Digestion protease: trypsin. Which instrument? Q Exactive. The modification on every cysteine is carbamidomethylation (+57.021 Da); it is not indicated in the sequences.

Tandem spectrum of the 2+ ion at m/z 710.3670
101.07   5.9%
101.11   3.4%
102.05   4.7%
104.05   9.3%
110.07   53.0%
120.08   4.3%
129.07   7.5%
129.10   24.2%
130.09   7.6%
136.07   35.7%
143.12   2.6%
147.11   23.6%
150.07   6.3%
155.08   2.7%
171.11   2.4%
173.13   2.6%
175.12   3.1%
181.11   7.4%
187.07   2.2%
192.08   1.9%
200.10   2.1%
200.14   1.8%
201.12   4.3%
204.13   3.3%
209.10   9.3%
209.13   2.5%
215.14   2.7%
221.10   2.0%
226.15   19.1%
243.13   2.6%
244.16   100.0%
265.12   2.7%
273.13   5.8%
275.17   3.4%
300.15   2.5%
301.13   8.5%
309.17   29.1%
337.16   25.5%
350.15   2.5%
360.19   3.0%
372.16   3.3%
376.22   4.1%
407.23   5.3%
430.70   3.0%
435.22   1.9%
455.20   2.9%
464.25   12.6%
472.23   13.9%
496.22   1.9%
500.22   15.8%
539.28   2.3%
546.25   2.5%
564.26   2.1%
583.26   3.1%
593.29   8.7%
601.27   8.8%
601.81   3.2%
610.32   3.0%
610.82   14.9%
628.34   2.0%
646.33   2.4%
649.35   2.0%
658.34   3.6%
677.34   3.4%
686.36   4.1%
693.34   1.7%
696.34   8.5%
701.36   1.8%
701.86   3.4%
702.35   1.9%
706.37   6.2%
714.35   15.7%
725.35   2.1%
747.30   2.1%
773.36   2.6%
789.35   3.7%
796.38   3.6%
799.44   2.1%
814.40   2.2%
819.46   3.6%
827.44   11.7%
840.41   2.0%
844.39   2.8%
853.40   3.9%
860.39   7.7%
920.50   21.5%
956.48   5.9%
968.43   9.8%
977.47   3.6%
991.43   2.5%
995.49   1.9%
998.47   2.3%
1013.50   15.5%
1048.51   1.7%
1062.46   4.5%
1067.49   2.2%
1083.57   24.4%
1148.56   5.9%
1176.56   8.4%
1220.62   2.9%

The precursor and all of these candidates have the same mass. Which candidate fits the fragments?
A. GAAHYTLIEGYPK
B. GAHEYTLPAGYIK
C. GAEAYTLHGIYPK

GAAHYTLIEGYPK (A). Looking at matched b and y ions, we get 22 for A, 3 for B and 7 for C.

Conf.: 99%
Peak assignments:
244.16  y2
110.07  immonium H
136.07  immonium Y
309.17  a4
337.16  b4
1083.57  y9
129.10  y1-H2O
147.11  y1
920.50  y8
226.15  y2-H2O
500.22  b5
714.35  b7
1013.50  b10
610.82  y10 2+
472.23  a5
464.25  y4
827.44  b8
209.10  AH internal
601.27  b6
593.29  y5
301.13  HY internal
696.34  b7-H2O
1176.56  b11
130.09  y1-NH3
129.07  b2
181.11  AH-CO internal
706.37  y6
1148.56  a11
101.07  a2
956.48  b9
273.13  HY-CO internal
407.23  y3
102.05  immonium E
686.36  a7
819.46  y7
101.11  immonium K
372.16  AHY internal
601.81  y10-H2O 2+
583.26  b6-H2O
1220.62  y10
265.12  YT internal
215.14  TL internal
243.13  IE internal
300.15  IEG internal
646.33  y11 2+
187.07  EG internal
200.10  b3
799.44  a8
995.49  b10-H2O
701.36  precursor-H2O 2+